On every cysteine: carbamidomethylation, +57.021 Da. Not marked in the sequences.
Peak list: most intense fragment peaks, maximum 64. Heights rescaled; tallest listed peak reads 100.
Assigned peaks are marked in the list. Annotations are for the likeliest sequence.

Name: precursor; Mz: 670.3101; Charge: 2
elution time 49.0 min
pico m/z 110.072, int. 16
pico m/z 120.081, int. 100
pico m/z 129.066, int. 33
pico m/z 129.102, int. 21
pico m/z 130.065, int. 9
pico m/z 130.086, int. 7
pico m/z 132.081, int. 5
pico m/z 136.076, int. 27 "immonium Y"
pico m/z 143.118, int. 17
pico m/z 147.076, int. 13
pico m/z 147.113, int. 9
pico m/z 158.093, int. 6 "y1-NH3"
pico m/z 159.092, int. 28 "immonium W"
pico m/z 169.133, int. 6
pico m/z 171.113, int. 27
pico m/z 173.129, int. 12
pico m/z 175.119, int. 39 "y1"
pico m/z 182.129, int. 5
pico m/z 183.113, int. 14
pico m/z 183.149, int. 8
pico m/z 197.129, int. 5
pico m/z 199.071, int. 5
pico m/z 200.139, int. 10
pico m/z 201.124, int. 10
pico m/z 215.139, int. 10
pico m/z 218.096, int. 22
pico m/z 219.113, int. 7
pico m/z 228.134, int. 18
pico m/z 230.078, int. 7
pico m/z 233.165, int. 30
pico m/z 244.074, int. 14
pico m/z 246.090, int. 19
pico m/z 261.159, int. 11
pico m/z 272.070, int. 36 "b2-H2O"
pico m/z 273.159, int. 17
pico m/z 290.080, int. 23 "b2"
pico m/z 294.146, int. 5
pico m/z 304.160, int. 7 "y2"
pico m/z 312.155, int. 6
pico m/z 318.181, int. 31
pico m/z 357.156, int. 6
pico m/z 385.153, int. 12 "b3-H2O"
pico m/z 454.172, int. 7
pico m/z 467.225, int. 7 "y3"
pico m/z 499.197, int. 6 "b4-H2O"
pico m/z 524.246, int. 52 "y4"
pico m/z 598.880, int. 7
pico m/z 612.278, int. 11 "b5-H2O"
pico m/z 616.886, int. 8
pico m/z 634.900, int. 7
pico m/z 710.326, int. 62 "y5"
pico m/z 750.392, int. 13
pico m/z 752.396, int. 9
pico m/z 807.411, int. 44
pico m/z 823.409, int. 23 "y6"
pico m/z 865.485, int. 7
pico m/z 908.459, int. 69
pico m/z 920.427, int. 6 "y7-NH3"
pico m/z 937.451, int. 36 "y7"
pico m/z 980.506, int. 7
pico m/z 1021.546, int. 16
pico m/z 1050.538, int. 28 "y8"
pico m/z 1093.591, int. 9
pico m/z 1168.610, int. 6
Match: ECLNLWGYER
Probability correct: 0.99
Mods: only the fixed ones
Molecular formula: C59H86N16O18S
Monoisotopic mass: 1338.6027 Da
Share of listed intensity explained: 35%
Source protein: N(6)-adenosine-methyltransferase catalytic subunit METTL3 (METTL3, Q86U44)
Position in protein: 442-451
Protein's organism: Homo sapiens
Order not fixed by the main ion series: E1-C2

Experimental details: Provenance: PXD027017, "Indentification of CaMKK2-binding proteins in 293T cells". Sampled organism(s): Homo sapiens. Sample details: strain: HEK293T; material: cells; genotype: Flag empty vector; treatment: pull-down control (Flag empty vector); extract: anti-Flag immunoprecipitate. Protease used: trypsin. Fragment spectra were generated by HCD and measured on Q Exactive.